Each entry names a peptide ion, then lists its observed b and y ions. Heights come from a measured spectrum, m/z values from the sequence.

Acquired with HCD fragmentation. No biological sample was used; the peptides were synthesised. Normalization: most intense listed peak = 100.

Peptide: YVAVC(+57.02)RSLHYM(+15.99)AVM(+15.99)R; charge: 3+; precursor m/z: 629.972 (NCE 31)
175.12:31 (y1), 263.14:59 (b2), 334.18:25 (b3), 401.68:5 (y6²⁺), 418.71:3 (b7²⁺)
470.21:9 (y7²⁺), 492.26:13 (y4), 543.78:36 (b9²⁺), 593.28:6 (b5), 625.31:13 (b10²⁺)
639.30:9 (y5), 698.83:4 (b11²⁺), 728.34:23 (y11²⁺), 777.87:17 (y12²⁺), 802.36:21 (y6)
813.39:100 (y13²⁺), 862.92:12 (y14²⁺), 949.49:26 (b8), 1086.55:12 (b9)

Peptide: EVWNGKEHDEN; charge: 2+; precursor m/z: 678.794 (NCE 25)
133.06:5 (y1), 229.12:19 (b2), 262.10:7 (y2), 377.13:5 (y3), 415.20:8 (b3)
471.70:3 (y8²⁺), 490.73:3 (b8²⁺), 514.19:8 (y4), 529.24:2 (b4), 548.25:13 (b9²⁺)
564.74:100 (y9²⁺), 612.77:49 (b10²⁺), 614.27:12 (y10²⁺), 643.23:6 (y5), 771.33:5 (y6)
828.35:24 (y7), 843.40:3 (b7), 942.39:32 (y8), 980.46:9 (b8), 1095.49:13 (b9)
1128.47:28 (y9), 1224.53:2 (b10)

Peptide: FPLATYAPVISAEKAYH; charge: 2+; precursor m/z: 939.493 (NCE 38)
156.08:100 (y1), 245.13:95 (b2), 319.14:42 (y2), 358.21:35 (b3), 390.18:23 (y3)
429.25:39 (b4), 518.27:39 (y4), 530.30:11 (b5), 647.31:15 (y5), 693.36:5 (b6)
718.35:11 (y6), 764.40:8 (b7), 805.38:19 (y7), 918.47:12 (y8), 960.52:6 (b9)
1017.54:3 (y9), 1114.59:27 (y10), 1185.63:9 (y11), 1348.69:4 (y12), 1449.74:5 (y13)
1520.77:4 (y14)

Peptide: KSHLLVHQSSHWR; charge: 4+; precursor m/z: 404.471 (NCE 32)
175.12:79 (y1), 249.63:13 (y3²⁺), 313.15:21 (y7³⁺), 353.19:23 (b3), 361.20:68 (y2)
373.21:12 (b10³⁺), 467.25:17 (y11³⁺), 469.22:100 (y7²⁺), 496.26:18 (y12³⁺), 498.26:26 (y3)
518.76:18 (y8²⁺), 575.30:27 (y9²⁺), 585.29:34 (y4), 631.84:32 (y10²⁺), 672.32:66 (y5)
800.38:98 (y6), 937.44:24 (y7)

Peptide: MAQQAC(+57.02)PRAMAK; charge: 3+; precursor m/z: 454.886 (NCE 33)
147.11:54 (y1), 203.08:48 (b2), 218.15:32 (y2), 331.14:12 (b3), 337.19:32 (y6²⁺)
349.19:7 (y3), 417.21:38 (y7²⁺), 420.23:9 (y4), 452.73:53 (y8²⁺), 459.20:3 (b4)
472.22:2 (b8²⁺), 516.76:51 (y9²⁺), 576.33:5 (y5), 580.79:23 (y10²⁺), 616.31:67 (y11²⁺)
673.38:100 (y6), 833.41:53 (y7), 904.45:84 (y8), 943.42:3 (b8), 1014.46:11 (b9)
1032.51:46 (y9)

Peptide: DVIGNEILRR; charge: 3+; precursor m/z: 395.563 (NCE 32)
175.12:12 (y1), 215.10:8 (b2), 222.66:1 (y3²⁺), 279.20:4 (y4²⁺), 331.22:1 (y2)
343.72:2 (y5²⁺), 400.74:5 (y6²⁺), 429.25:59 (y7²⁺), 444.30:2 (y3), 485.79:100 (y8²⁺)
535.33:1 (y9²⁺), 557.39:2 (y4), 686.43:1 (y5), 800.47:1 (y6), 857.50:3 (y7)

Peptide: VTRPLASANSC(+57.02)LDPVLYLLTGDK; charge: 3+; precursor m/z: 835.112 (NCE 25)
147.11:6 (y1), 201.12:8 (b2), 319.16:13 (y3), 420.21:12 (y4), 455.76:11 (b9²⁺)
499.27:19 (b10²⁺), 533.29:13 (y5), 559.83:60 (y10²⁺), 567.36:8 (b5), 579.29:14 (b11²⁺)
617.34:9 (y11²⁺), 635.83:17 (b12²⁺), 638.40:11 (b6), 646.38:12 (y6), 693.35:62 (b13²⁺)
791.41:27 (b15²⁺), 796.47:12 (b8), 809.44:34 (y7), 847.95:15 (b16²⁺), 910.51:23 (b9)
922.52:28 (y8), 929.48:9 (b17²⁺), 997.54:12 (b10), 1021.59:10 (y9), 1118.65:100 (y10)
1233.67:52 (y11), 1346.76:21 (y12), 1385.68:24 (b13)

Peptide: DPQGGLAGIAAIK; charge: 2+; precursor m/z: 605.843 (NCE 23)
147.11:20 (y1), 213.09:23 (b2), 260.20:14 (y2), 331.23:12 (y3), 341.15:30 (b3)
398.17:30 (b4), 402.27:22 (y4), 435.77:1 (y10²⁺), 455.19:15 (b5), 499.80:53 (y11²⁺)
515.36:5 (y5), 548.33:73 (y12²⁺), 568.27:30 (b6), 572.38:54 (y6), 639.31:28 (b7)
643.41:54 (y7), 696.33:4 (b8), 756.50:14 (y8), 809.42:10 (b9), 813.52:33 (y9)
870.54:100 (y10), 880.45:7 (b10), 951.49:9 (b11), 998.60:19 (y11), 1064.57:9 (b12)

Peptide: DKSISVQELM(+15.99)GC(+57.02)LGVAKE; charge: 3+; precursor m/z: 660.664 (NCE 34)
148.06:100 (y1), 244.13:18 (b2), 276.16:44 (y2), 331.16:8 (b3), 347.19:43 (y3)
379.71:6 (b7²⁺), 444.25:19 (b4), 446.26:7 (y4), 490.73:5 (y9²⁺), 500.77:2 (b9²⁺)
503.28:35 (y5), 531.28:15 (b5), 547.27:7 (y10²⁺), 574.29:2 (b10²⁺), 616.37:15 (y6)
630.35:18 (b6), 675.82:3 (y12²⁺), 758.40:11 (b7), 776.40:7 (y7), 833.42:36 (y8)
887.45:19 (b8), 980.45:19 (y9), 1000.53:5 (b9), 1222.58:4 (y11)

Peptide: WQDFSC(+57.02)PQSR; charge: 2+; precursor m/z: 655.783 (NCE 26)
175.12:2 (y1), 262.15:5 (y2), 315.15:32 (b2), 390.21:1 (y3), 430.17:12 (b3)
441.20:1 (y7²⁺), 487.26:37 (y4), 562.74:5 (y9²⁺), 577.24:3 (b4), 664.27:3 (b5)
734.33:29 (y6), 824.30:2 (b6), 881.39:24 (y7), 996.42:100 (y8), 1049.41:1 (b8)
1124.48:10 (y9)

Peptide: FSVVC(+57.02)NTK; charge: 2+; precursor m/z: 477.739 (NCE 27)
147.11:7 (y1), 235.11:43 (b2), 248.16:3 (y2), 311.15:1 (y5²⁺), 334.18:6 (b3)
360.69:8 (y6²⁺), 362.20:8 (y3), 433.24:1 (b4), 522.23:50 (y4), 621.30:100 (y5)
720.37:99 (y6), 807.40:72 (y7)

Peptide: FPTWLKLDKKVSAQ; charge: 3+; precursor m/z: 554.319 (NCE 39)
147.08:100 (y1), 218.11:25 (y2), 245.13:19 (b2), 305.15:8 (y3), 330.71:2 (y6²⁺)
346.18:7 (b3), 388.22:3 (y7²⁺), 404.21:5 (y4), 508.81:17 (y9²⁺), 532.31:16 (y5)
565.35:16 (y10²⁺), 629.37:14 (b10²⁺), 645.34:2 (b5), 658.39:16 (y11²⁺), 660.40:24 (y6)
708.91:29 (y12²⁺), 757.44:12 (y13²⁺), 757.94:4 (b13²⁺), 775.43:25 (y7), 888.51:23 (y8)
1016.61:21 (y9), 1129.69:9 (y10)

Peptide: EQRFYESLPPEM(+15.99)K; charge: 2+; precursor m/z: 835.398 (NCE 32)
147.11:6 (y1), 294.15:18 (y2), 414.21:3 (b3), 423.19:1 (y3), 470.71:2 (b7²⁺)
520.24:12 (y4), 527.25:1 (b8²⁺), 561.28:1 (b4), 575.78:2 (b9²⁺), 617.30:79 (y5)
724.34:4 (b5), 730.38:3 (y6), 762.35:1 (b12²⁺), 770.88:7 (y12²⁺), 817.41:6 (y7)
853.38:11 (b6), 940.42:19 (b7), 946.46:1 (y8), 1053.50:100 (b8), 1150.55:8 (b9)
1247.61:1 (b10), 1376.65:15 (b11)